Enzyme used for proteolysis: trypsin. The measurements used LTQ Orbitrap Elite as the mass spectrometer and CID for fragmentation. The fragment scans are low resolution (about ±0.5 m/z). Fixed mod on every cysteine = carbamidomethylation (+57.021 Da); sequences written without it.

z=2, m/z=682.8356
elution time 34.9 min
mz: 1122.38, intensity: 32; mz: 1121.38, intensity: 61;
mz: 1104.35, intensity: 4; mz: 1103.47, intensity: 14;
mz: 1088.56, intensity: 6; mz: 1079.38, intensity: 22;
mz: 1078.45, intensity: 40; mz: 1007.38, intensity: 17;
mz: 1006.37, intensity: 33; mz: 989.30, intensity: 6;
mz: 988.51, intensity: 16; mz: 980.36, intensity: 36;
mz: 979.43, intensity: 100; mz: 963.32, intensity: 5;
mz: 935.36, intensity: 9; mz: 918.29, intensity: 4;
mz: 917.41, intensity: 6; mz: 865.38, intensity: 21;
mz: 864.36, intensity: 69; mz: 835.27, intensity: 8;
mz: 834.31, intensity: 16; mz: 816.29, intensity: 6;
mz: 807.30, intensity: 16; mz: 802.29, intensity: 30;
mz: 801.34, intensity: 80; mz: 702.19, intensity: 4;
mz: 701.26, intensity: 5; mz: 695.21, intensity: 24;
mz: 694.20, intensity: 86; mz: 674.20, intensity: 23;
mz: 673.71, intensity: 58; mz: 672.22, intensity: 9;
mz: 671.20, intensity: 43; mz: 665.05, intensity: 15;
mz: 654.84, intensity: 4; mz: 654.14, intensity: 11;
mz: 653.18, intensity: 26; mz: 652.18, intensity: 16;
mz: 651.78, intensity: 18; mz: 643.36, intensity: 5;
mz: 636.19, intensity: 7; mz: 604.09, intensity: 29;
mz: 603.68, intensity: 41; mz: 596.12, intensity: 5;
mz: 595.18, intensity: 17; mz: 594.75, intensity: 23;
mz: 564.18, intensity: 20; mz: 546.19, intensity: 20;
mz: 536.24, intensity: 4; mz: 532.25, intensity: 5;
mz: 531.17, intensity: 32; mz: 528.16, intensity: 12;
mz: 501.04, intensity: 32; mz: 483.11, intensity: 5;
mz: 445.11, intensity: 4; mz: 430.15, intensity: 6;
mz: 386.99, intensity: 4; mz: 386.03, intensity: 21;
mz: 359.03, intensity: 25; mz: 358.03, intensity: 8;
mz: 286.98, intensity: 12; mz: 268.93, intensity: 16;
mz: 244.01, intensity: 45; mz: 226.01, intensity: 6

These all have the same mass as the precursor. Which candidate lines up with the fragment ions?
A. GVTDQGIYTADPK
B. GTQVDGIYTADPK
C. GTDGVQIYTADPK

Option B: GTQVDGIYTADPK.

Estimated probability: 0.99
Ion assignments:
y2-H2O: 226.01
y2: 244.01
b3-H2O: 268.93
b3: 286.98
a4: 358.03
y3: 359.03
b4: 386.03
b4 13C: 386.99
y4: 430.15
b5-H2O: 483.11
b5: 501.04
y5: 531.17
y5 13C: 532.25
y11-H2O++: 594.75
y11++: 603.68
b7-H2O: 653.18
b7: 671.20
b7 13C: 672.22
prec-H2O++: 673.71
y6: 694.20
y6 13C: 695.21
y7: 807.30
b8-H2O: 816.29
b8: 834.31
b8 13C: 835.27
y8: 864.36
y8 13C: 865.38
b9-H2O: 917.41
b9: 935.36
y9: 979.43
y9 13C: 980.36
b10: 1006.37
b10 13C: 1007.38
y10: 1078.45
y10 13C: 1079.38
b11-H2O: 1103.47
b11: 1121.38
b11 13C: 1122.38